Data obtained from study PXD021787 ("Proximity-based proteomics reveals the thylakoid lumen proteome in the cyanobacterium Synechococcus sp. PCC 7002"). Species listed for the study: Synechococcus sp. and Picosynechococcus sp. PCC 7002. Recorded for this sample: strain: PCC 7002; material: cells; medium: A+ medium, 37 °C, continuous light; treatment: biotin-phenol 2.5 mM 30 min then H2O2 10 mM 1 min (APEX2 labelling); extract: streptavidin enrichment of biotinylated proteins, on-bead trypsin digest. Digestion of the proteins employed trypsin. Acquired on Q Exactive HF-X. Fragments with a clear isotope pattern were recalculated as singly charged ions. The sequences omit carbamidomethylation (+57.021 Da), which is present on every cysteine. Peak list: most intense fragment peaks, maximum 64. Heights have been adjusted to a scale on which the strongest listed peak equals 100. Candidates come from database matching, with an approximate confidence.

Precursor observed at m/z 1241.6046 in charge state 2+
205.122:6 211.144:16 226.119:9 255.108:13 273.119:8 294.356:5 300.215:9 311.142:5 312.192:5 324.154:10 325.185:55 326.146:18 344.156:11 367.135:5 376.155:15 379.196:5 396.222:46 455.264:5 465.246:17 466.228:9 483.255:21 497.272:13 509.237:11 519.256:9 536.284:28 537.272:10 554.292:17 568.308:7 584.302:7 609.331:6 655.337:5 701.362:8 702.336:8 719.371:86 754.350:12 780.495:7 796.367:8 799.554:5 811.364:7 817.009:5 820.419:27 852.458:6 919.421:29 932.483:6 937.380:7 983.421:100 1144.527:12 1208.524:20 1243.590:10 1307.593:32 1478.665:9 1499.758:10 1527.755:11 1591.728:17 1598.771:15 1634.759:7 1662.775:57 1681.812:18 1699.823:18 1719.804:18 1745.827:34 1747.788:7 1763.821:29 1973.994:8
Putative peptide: M[Oxidation]DIIQHGGDPQVGNLATPINASAF 95%
Chemical formula: C107H168N30O36S | Precursor mass error: -0.5 ppm | Matched intensity: 76% | Bond coverage: 12 of 23 | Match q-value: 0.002 | Source protein: Photosystem I reaction center subunit XI (psaL, Q54753) | Residues: 1-24 | Precursor neutral mass: 2481.195 Da | Order not shown by the fragments: M1-I3, I4-H6, G8-D9, P10-Q11, G13-N14, P18-I19, N20-A21, S22-F24
Fragment ions: 324.154: y(3)+, 509.237: y(5)+, 719.371: y(7)+, 820.419: y(8)+, 1499.758: y(15)+, 376.155: b(3)+, 754.350: b(6)+, 811.364: b(7)+, 983.421: b(9)+, 1208.524: b(11)+, 1307.593: b(12)+, 1478.665: b(14)+, 1591.728: b(15)+, 796.367: b(15)++, 1662.775: b(16)+, 1763.821: b(17)+, 1973.994: b(19)+, 701.362: y(7)-H2O+, 702.336: y(7)-NH3+, 919.421: b(9)-CH4SO+, 1144.527: b(11)-CH4SO+, 1243.590: b(12)-CH4SO+, 1598.771: b(16)-CH4SO+, 1699.823: b(17)-CH4SO+, 1745.827: b(17)-H2O+, 211.144: int(PI), 226.119: int(PQ), 255.108: int(NAS-H2O), 273.119: int(NAS), 312.192: int(TPI), 325.185: int(PQV), 344.156: int(NASA), 367.135: int(HGGD), 396.222: int(PINA), 483.255: int(PINAS), 554.292: int(PINASA), 609.331: int(PQVGNL)